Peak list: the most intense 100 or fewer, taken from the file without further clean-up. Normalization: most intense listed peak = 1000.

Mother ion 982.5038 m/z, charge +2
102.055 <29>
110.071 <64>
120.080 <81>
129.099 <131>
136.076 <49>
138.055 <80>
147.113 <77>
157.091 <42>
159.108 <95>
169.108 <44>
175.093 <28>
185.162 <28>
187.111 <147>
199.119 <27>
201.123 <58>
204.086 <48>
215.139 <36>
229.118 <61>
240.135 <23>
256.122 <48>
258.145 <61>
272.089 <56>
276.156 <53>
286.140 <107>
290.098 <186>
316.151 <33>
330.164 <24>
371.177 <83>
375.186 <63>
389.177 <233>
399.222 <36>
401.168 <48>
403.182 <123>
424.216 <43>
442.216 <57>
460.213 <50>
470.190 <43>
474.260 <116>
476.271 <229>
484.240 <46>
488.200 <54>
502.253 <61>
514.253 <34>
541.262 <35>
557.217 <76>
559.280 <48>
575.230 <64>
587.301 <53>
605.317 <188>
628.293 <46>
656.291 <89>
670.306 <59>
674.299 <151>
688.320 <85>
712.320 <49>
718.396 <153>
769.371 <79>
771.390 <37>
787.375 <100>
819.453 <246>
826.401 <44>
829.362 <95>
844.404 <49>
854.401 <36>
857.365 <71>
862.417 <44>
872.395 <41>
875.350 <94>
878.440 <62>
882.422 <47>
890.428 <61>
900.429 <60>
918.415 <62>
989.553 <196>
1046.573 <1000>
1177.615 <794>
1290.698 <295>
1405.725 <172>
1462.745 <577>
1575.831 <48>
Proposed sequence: VSSDLGDLMGGLTIESLEK
How sure: 90%
Next best: none in contention
PTMs: none; Precursor mass error: +5.6 ppm; Intensity explained: 68%; Cleavages seen: 13 of 18; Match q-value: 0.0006; Residues the ladder does not order: V1-D4, G11-L12, S16-L17
Identified fragments:
| m/z | ion |
|---|---|
| 147.113 | y1 |
| 276.156 | y2 |
| 476.271 | y4 |
| 605.317 | y5 |
| 718.396 | y6 |
| 819.453 | y7 |
| 989.553 | y9 |
| 1046.573 | y10 |
| 1177.615 | y11 |
| 1290.698 | y12 |
| 1405.725 | y13 |
| 1462.745 | y14 |
| 1575.831 | y15 |
| 502.253 | b5 |
| 674.299 | b7 |
| 787.375 | b8 |
| 918.415 | b9 |
| 258.145 | y2-H2O |
| 587.301 | y5-H2O |
| 484.240 | b5-H2O |
| 541.262 | b6-H2O |
| 656.291 | b7-H2O |
| 769.371 | b8-H2O |
| 474.260 | a5 |
| 890.428 | a9 |
| 201.123 | internal SL |
| 215.139 | internal LT |
| 229.118 | internal DL |
| 272.089 | internal SSD-H2O |
| 286.140 | internal DLG |
| 290.098 | internal SSD |
| 316.151 | internal SDL |
| 330.164 | internal IES |
| 399.222 | internal LGDL |
| 401.168 | internal DLGD |
| 403.182 | internal SSDL |
| 102.055 | imm. E |

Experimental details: The peptides come from proteins digested with trypsin.